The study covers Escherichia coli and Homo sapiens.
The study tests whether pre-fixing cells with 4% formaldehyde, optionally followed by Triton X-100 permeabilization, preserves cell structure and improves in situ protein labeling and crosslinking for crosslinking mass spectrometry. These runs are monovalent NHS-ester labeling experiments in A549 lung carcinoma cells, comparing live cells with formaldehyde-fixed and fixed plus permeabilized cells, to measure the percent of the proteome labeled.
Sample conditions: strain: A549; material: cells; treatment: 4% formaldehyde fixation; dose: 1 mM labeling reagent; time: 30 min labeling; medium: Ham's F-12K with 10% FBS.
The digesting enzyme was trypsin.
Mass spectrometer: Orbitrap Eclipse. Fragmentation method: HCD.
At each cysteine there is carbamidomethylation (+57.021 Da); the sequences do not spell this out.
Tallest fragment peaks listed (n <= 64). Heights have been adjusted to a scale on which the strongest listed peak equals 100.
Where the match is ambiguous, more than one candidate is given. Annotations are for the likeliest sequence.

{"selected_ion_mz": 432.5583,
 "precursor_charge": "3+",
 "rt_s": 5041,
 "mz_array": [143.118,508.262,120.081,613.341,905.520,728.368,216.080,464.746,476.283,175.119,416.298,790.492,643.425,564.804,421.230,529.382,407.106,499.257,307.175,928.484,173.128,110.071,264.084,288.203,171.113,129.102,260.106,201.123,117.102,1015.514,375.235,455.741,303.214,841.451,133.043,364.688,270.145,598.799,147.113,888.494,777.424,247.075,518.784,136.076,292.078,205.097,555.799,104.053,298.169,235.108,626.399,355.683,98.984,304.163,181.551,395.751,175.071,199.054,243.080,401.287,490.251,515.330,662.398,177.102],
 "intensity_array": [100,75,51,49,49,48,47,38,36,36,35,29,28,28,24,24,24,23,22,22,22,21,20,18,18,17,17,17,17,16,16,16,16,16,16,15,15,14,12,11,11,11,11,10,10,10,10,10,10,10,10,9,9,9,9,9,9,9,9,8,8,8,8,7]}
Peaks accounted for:
147.11: y1
303.21: y2
416.30: y3
529.38: y4
643.43: y5
790.49: y6
395.75: y6^2
905.52: y7
518.78: y8^2
598.80: y9^2
260.11: b2
129.10: y1-H2O
626.40: y5-NH3
888.49: y7-NH3
407.11: int CMD
104.05: immonium M
120.08: immonium F
133.04: immonium C(cam)
Match: VCMDFNIIRK [99%]
PTMs: only the fixed ones
Precursor error: +0.4 ppm
Explained intensity: 28%
Backbone bonds with an ion: 9 of 9
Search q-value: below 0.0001
Source protein: Isoleucine--tRNA ligase, cytoplasmic (IARS1, P41252)
Measured neutral mass: 1294.653 Da